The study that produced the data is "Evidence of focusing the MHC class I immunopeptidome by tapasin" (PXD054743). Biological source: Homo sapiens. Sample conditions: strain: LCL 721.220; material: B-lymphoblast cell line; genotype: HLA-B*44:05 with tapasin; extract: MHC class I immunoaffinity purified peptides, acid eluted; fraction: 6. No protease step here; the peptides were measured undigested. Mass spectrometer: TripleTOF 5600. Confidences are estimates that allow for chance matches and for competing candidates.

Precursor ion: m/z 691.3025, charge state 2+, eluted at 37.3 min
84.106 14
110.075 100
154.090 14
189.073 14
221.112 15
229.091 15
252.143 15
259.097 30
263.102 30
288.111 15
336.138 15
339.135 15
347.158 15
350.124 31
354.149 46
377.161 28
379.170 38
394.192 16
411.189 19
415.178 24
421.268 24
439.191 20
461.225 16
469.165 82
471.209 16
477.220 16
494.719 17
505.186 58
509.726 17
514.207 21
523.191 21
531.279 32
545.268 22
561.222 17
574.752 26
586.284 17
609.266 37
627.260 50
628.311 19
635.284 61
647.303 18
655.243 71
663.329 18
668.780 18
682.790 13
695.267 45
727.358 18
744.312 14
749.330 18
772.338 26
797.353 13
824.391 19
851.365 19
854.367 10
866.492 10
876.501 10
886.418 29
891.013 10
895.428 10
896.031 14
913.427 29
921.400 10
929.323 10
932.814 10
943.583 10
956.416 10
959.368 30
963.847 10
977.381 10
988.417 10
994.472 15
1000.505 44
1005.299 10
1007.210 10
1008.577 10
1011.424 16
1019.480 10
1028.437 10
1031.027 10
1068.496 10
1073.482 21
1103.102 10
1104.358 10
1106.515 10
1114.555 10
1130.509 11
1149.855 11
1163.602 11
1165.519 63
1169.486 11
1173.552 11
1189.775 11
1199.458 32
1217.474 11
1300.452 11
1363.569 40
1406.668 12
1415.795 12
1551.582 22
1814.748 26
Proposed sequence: SEHDWPVHNNF
Match probability: 99%
Modifications: none | Elemental formula: C62H80N18O19 | Calculated monoisotopic mass: 1380.5847 Da | Intensity explained: 19% | Cleavages seen: 5 of 10 | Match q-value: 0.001 | Stretches of unproven order: S1-E2, H3-D4, P6-V7, N9-F11
Identified fragments: 263.10 y2-NH3; 469.17 b4; 494.72 b8++; 514.21 y4-NH3; 574.75 y9-NH3++; 655.24 b5; 682.79 parent-NH3++; 727.36 y6; 851.37 b7; 913.43 y7; 988.42 b8; 1011.42 y8-NH3; 1165.52 y9